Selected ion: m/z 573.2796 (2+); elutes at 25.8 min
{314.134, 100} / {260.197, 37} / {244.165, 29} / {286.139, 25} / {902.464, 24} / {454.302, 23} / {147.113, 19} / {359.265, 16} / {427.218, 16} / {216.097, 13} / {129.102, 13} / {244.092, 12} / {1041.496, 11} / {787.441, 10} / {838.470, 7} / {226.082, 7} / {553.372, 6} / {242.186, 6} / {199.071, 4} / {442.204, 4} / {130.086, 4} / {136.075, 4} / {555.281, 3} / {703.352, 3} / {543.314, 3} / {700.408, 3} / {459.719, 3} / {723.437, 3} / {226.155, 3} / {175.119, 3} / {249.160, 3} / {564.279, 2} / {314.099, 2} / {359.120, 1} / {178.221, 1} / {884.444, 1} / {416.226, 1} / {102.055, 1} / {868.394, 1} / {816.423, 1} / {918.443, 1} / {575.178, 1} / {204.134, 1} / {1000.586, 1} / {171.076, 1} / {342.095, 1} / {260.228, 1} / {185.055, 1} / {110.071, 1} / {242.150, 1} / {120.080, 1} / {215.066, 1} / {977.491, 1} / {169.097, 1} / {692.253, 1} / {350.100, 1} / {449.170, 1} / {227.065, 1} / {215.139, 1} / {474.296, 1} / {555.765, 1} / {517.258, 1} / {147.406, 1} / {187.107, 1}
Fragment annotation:
- imm. E, 102.055
- y1-H2O, 129.102
- y1-NH3, 130.086
- y1, 147.113
- a2, 216.097
- b2-H2O, 226.082
- y2-H2O, 226.155
- b2-NH3, 227.065
- b2, 244.092
- y2, 244.165
- b3-NH3, 342.095
- DSM(ox) internal, 350.100
- b3, 359.120
- DSM(ox)V internal, 449.170
- y4, 454.302
- y5, 553.372
- b5-H2O, 575.178
- b6, 692.253
- y6, 700.408
- y7-CH4SO, 723.437
- y7, 787.441
- y8-CH4SO, 838.470
- y8, 902.464
Top hit: NEDSM(ox)VPLPK
Confidence: 99%
PTMs: oxidation on M5; Chemical formula: C48H80N12O18S; Calculated mass: 1144.5434 Da; Error: +1.1 ppm; Cleavages seen: 7 of 9; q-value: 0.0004; Neutral mass: 1144.545 Da; Cleavage: one end was not made by the enzyme; Order not shown by the fragments: N1-E2, P7-L8

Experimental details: Conditions of this sample: run type: standard; material: synthetic tryptic peptide pool. For these measurements the instrument was Orbitrap Fusion ETD and fragmentation was done by HCD. Material: synthetic peptides.